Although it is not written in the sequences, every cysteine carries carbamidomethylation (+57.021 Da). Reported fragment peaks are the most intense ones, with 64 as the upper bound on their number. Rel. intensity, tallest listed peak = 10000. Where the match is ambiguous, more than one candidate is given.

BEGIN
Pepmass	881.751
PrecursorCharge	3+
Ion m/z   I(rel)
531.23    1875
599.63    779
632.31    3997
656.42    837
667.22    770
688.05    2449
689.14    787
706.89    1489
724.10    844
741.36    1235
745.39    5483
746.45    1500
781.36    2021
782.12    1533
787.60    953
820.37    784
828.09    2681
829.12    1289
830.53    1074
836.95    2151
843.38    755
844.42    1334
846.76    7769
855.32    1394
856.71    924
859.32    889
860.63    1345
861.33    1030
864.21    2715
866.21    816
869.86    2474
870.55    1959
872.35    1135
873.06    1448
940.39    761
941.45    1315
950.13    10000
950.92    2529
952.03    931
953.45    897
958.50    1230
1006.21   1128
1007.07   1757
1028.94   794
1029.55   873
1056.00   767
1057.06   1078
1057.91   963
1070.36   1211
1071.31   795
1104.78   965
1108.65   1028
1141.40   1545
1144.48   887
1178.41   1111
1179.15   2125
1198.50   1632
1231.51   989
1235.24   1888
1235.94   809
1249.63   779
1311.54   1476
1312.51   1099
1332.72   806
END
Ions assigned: 531.23 y4 | 632.31 y5 | 745.39 y6 | 844.42 y7 | 958.50 y8 | 1029.55 y9 | 1144.48 y10 | 1231.51 y11 | 1332.72 y12 | 667.22 y12^2 | 787.60 y15^2 | 836.95 y16^2 | 1070.36 b9 | 1141.40 b10 | 1198.50 b11 | 599.63 b11^2 | 1311.54 b12 | 656.42 b12^2 | 706.89 b13^2 | 843.38 b16^2 | 950.13 b18^2 | 1057.06 b20^2 | 1178.41 b22^2 | 1235.24 b23^2 | 746.45 y6+i | 1071.31 b9+i | 1312.51 b12+i
Peptide candidates: {"LYNDM[+15.9949]ACSVAGITSDANVLTNELR": "99%"}
Mods: oxidation on M5
Calculated mass: 2642.2316 Da
Share of listed intensity explained: 46%
Bond coverage: 15 of 23
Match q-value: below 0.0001
Neutral mass: 2642.231 Da

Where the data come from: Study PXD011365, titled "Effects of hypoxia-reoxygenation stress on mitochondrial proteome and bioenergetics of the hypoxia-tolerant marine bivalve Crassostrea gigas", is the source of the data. Source organism: Magallana gigas. Proteolysis was carried out with trypsin. Low-resolution MS/MS; allow 0.5 m/z on fragment masses.